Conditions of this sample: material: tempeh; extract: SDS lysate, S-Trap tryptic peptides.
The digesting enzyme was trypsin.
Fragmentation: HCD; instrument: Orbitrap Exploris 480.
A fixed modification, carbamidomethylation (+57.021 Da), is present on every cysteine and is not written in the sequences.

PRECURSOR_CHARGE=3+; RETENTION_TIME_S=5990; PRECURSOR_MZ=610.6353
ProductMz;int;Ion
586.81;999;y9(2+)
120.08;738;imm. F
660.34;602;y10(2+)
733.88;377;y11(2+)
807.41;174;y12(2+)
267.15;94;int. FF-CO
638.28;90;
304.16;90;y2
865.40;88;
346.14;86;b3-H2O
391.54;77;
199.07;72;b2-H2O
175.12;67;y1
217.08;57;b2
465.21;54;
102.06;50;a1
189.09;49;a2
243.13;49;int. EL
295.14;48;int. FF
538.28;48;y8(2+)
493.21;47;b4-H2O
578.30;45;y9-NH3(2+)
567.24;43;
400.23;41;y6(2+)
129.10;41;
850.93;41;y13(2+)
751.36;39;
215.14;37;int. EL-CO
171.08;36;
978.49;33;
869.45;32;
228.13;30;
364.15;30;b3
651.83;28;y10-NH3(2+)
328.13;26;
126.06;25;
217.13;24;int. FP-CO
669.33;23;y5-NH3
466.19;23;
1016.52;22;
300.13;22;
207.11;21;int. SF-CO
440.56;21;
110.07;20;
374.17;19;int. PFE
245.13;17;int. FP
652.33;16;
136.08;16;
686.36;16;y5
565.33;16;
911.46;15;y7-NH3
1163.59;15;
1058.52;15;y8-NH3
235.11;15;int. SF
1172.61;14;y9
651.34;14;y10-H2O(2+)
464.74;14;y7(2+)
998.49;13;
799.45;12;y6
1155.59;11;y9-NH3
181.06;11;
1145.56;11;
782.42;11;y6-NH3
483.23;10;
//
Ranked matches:
  ESFFFPFELPREER 0.99
Modified residues: none
Monoisotopic mass: 1828.8784 Da
Mass error: +3.1 ppm
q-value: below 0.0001
Measured neutral mass: 1828.884 Da
Residues whose order the peaks leave open: P10-E12